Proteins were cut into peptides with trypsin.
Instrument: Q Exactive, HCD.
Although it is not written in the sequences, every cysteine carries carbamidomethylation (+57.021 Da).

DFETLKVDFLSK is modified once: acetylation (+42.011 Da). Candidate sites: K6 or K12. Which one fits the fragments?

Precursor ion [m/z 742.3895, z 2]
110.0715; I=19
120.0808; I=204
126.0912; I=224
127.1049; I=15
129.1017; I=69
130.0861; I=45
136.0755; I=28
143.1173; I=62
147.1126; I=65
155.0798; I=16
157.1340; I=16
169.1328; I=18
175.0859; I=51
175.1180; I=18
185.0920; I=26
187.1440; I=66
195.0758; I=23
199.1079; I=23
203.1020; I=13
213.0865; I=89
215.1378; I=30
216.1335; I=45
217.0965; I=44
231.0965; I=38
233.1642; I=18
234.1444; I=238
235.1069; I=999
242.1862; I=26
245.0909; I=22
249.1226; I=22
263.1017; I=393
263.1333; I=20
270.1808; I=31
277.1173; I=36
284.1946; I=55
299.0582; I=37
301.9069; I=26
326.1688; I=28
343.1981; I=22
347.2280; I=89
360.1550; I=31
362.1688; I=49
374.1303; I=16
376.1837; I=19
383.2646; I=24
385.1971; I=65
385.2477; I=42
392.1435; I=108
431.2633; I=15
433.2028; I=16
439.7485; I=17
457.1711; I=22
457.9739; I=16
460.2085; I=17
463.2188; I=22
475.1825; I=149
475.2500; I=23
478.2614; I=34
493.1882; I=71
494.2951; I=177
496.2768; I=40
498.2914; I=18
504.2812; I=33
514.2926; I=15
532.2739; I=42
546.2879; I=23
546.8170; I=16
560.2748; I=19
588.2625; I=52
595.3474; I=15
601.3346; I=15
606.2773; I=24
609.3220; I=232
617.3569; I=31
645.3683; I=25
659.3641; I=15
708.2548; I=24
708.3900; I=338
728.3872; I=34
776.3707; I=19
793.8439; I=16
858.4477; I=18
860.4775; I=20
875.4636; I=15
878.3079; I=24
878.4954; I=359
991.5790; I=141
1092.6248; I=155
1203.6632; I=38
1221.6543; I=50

Fits K6, not K12: y2 at 234.1444, y5 at 609.3220 and y6 at 708.3900. K6 is the modified position, so the peptide reads DFETLK(+42.01)VDFLSK.

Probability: 90%
Ion assignments:
120.08	F immonium
126.09	K(ac)-NH3 immonium
129.10	y1-H2O
130.09	y1-NH3
143.12	K(ac) immonium
147.11	y1
187.14	int(TL-CO)
203.10	int(ET-CO)
213.09	int(ET-H2O)
215.14	int(TL)
216.13	y2-H2O
231.10	int(ET)
234.14	y2
235.11	a2
242.19	int(K(+42.01)V-CO)
245.09	b2-H2O
249.12	int(FE-CO)
263.10	b2
270.18	int(K(+42.01)V)
277.12	int(FE)
284.19	int(LK(+42.01))
347.23	y3
362.17	int(VDF)
374.13	b3-H2O
376.18	int(DFL)
383.26	int(LK(+42.01)V)
392.14	b3
439.75	y7++
463.22	int(DFLS)
475.18	b4-H2O
475.25	int(VDFL)
493.19	b4
494.30	y4
498.29	int(LK(+42.01)VD)
532.27	int(K(+42.01)VDF)
546.82	y9++
560.27	b9-H2O++
588.26	b5-H2O
606.28	b5
609.32	y5
708.39	y6
860.48	y7-H2O
878.50	y7
991.58	y8
1092.62	y9
1203.66	y10-H2O